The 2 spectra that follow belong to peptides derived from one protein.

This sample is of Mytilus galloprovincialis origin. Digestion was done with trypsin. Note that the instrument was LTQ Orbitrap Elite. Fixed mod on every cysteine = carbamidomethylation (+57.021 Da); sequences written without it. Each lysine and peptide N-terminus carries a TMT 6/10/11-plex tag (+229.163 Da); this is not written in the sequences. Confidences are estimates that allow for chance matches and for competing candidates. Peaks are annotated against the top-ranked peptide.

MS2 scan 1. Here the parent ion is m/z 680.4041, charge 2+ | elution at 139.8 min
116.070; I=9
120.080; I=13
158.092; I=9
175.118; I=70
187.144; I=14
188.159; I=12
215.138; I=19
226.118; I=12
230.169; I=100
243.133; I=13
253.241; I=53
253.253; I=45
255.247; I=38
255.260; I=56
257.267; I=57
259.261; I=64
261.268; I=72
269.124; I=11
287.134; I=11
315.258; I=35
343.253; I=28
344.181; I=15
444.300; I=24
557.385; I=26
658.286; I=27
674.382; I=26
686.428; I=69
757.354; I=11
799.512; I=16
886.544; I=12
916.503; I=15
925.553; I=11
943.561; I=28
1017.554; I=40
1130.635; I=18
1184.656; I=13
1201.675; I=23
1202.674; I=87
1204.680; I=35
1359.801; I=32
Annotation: 175.118 y1 +R; 674.382 y6; 916.503 y8 +LE; 1017.554 y9 +T; 343.253 b1 +L; 444.300 b2 +T; 557.385 b3 +L; 686.428 b4 +E; 799.512 b5 +L; 886.544 b6 +S; 943.561 b7 +G; 158.092 y1-NH3; 287.134 y2-NH3; 925.553 b7-H2O; 315.258 a1; 1359.801 p; 344.181 internal-TLE; 230.169 whole tag
Match: LTLELSGLER [99%]

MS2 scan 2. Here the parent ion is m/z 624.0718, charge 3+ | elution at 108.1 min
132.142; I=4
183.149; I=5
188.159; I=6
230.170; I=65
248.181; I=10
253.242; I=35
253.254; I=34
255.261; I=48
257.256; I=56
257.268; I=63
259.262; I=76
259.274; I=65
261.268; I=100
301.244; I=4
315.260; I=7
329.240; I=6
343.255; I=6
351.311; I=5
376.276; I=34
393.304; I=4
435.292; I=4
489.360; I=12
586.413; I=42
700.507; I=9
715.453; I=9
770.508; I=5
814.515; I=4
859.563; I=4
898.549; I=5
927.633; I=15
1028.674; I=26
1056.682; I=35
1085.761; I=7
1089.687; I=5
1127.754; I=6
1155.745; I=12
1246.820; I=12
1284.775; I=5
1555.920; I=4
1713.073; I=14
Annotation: 376.276 y1 +K; 489.360 y2 +I; 586.413 y3 +P; 715.453 y4 +E; 814.515 y5 +V; 343.255 b1 +I; 700.507 b2 +K; 927.633 b4 +IN; 1056.682 b5 +E; 1155.745 b6 +V; 1284.775 b7 +E; 315.260 a1; 1127.754 a6; 230.170 whole tag
Match: IKINEVEPIK [99%]

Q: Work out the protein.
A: Neutral alpha-glucosidase AB (MGAL_10B088361, A0A8B6E2Z9).

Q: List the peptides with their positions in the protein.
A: LTLELSGLER (80-89), IKINEVEPIK (94-103).

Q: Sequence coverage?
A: A total of 20 of 938 residues (2%).